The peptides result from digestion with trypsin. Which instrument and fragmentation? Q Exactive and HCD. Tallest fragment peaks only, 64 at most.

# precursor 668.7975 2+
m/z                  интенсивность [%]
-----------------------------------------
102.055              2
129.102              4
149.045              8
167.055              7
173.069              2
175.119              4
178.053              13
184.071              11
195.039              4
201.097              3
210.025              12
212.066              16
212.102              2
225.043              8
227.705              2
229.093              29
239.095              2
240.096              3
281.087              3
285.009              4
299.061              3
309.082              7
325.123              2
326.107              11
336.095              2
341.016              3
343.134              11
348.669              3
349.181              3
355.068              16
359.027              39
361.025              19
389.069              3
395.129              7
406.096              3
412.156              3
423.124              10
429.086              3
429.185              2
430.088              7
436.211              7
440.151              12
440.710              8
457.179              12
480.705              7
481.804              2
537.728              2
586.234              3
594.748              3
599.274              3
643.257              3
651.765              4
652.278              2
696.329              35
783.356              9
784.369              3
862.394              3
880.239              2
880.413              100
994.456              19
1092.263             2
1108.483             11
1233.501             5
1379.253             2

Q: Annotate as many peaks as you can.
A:
175.119	y1
201.097	a2
212.066	b2-NH3
212.102	internal NP
229.093	b2
325.123	b3-H2O
326.107	b3-NH3
343.134	b3
348.669	y6^2
349.181	y3
429.185	a4
436.211	y4
440.151	b4-NH3
440.710	y8^2
457.179	b4
599.274	y5
696.329	y6
783.356	y7
862.394	y8-H2O
880.413	y8
994.456	y9
1108.483	y10

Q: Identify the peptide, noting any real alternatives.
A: NNNNPSPYSSSR
Reliability: high

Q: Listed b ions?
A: b2, b3 and b4.